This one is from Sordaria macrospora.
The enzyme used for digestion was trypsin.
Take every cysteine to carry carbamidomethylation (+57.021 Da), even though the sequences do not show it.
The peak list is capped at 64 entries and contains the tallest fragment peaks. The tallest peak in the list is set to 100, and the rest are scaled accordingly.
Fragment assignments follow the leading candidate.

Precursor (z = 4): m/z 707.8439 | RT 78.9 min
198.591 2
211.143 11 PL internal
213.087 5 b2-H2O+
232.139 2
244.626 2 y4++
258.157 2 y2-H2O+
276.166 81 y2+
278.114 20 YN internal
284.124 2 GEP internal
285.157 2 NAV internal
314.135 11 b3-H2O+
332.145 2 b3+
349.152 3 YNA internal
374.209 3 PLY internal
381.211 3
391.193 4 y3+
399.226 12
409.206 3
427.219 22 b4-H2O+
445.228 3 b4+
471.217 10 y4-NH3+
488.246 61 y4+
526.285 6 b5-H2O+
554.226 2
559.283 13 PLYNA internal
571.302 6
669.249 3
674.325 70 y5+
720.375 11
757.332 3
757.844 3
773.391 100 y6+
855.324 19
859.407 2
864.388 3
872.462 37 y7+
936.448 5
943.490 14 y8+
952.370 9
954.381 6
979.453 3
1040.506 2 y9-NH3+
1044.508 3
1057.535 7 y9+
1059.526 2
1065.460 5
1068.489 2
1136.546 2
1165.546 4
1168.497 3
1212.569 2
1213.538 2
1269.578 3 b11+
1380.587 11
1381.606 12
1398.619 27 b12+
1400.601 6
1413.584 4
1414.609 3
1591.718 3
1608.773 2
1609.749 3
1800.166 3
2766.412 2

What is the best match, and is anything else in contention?
ETTLVWDHETGEPLYNAVVWPDTR [99%]

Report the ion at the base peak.
At m/z 773.391 the ion is y6+, which denotes the last 6 residues (VWPDTR), charge 1+.